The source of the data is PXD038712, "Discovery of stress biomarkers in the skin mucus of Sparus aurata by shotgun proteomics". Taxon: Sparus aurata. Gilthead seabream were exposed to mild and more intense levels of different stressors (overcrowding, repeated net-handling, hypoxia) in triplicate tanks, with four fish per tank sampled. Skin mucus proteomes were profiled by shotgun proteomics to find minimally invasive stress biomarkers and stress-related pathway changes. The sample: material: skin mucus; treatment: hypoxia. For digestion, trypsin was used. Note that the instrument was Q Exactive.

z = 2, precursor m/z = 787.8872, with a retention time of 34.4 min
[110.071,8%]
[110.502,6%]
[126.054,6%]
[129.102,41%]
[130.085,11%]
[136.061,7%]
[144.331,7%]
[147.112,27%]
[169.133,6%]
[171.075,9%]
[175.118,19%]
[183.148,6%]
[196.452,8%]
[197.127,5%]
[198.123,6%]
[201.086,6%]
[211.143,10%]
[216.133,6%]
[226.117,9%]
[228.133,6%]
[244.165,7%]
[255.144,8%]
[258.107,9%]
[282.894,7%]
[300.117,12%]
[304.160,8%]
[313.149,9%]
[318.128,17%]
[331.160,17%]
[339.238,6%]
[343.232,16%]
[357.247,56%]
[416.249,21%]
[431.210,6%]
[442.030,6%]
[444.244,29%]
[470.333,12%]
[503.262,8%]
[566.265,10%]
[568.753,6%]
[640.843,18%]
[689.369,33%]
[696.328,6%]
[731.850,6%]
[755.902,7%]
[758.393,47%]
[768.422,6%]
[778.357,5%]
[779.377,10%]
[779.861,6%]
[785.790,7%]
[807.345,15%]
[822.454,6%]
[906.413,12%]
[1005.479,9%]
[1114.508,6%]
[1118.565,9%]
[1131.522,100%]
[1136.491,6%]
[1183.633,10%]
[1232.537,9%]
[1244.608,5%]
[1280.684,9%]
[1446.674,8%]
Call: KSDIPQVC[Carbamidomethyl]GSC[Carbamidomethyl]PVK - 99%
PTMs: carbamidomethylation on C8 and carbamidomethylation on C11; Formula: C65H111N19O22S2; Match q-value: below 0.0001; Source protein: Si:ch211-210b2.2 (LOC115569421, A0A671THX7); Protein's organism: Sparus aurata; Residues the ladder does not order: P5-Q6, C8-S10, P12-V13
Peak identities: y10 1131.522 | y1-18 129.102 | b4 444.244 | y1 147.112 | a4 416.249 | b3 331.160 | y3 343.232 | y7 807.345 | y8 906.413 | y1-17 130.085 | y10^2+ 566.265 | prec-17^2+ 779.377 | b3-18 313.149 | b11 1232.537 | y13 1446.674 | y4 503.262 | b7 768.422 | b2 216.133 | b2-18 198.123 | y11 1244.608